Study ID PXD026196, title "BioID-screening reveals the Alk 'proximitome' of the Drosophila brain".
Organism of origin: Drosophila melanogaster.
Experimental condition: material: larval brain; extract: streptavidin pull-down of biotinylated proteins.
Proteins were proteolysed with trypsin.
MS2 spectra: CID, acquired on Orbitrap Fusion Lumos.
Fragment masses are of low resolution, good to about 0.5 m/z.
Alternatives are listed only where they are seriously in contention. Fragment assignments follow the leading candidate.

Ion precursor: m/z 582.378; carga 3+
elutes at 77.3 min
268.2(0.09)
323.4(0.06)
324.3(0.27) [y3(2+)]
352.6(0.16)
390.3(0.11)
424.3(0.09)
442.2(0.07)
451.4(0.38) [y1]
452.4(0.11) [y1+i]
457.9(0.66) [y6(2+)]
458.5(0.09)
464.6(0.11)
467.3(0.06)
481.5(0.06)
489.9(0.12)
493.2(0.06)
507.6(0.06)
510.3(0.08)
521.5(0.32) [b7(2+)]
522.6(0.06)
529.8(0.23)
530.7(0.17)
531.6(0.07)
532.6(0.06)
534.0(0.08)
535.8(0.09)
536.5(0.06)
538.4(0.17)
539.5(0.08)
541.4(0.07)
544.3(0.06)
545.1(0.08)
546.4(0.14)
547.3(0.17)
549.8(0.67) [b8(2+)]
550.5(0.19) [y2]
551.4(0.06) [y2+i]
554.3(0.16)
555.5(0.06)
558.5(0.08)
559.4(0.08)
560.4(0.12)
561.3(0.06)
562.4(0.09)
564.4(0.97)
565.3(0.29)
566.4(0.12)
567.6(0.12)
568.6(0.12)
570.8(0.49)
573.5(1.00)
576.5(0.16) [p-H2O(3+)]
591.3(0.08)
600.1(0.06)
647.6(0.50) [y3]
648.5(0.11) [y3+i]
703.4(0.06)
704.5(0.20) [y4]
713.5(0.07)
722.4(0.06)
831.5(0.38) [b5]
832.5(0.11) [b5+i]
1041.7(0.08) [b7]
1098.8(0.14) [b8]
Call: (tmtpro)-TLLAQPLGPVK(tmtpro)
Probability correct: 99%
Modified residues: a TMTpro tag on the N-terminus and a TMTpro tag on K11; Calculated monoisotopic mass: 1744.1108 Da; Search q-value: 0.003; Residues the ladder does not order: T1-Q5, P6-L7